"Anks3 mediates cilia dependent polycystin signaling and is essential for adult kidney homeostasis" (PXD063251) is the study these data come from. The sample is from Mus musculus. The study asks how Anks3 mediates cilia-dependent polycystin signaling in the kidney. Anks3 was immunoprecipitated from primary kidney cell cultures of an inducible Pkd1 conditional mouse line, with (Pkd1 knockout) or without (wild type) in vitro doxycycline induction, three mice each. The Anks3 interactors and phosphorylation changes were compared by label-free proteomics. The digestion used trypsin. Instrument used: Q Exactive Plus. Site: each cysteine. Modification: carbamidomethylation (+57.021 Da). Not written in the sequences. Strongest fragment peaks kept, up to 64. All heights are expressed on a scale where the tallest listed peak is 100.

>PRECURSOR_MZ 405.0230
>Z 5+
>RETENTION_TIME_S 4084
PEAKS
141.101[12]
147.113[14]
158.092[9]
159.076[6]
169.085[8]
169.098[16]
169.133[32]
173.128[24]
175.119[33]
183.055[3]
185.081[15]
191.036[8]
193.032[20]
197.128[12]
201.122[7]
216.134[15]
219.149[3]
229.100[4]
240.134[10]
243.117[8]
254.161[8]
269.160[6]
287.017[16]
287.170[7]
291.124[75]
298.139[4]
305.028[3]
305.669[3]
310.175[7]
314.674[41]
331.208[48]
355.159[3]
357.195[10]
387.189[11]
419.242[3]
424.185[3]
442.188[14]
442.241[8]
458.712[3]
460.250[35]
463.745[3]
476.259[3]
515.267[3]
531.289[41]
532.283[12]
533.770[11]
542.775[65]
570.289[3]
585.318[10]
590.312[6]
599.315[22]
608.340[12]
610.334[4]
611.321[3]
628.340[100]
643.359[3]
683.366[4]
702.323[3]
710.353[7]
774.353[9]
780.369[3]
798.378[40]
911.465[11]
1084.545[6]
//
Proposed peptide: ASKPMKPAASDLPVPAEGVR
Confidence: firm, 99%
Mods: none
Elemental formula: C88H149N25O27S
Explained intensity: 62%
Backbone bonds with an ion: 11 of 19
Source protein: Caldesmon 1 (Cald1, E9QA15)
Protein positions: 666-685
Organism: Mus musculus
Stretches of unproven order: A1-S2, P4-M5, P7-D11, P13-V14, G18-V19
Peak annotations:
141.101	internal-PA-CO
158.092	y1-NH3
159.076	b2
169.098	internal-PA
169.133	internal-PV-CO
175.119	y1
197.128	internal-PV
216.134	internal-SK
229.100	internal-PM
240.134	internal-PAA
269.160	b3-H2O
287.170	b3
298.139	internal-PAE
305.669	y6-H2O++
314.674	y6++
331.208	y3
355.159	internal-PAEG
357.195	internal-KPM
387.189	internal-ASDL
442.241	y4-H2O
460.250	y4
476.259	b10-H2O++
515.267	b5
531.289	y5
533.770	b11-H2O++
542.775	b11++
590.312	b12-H2O++
599.315	b12++
610.334	y6-H2O
628.340	y6
643.359	b6
1084.545	b11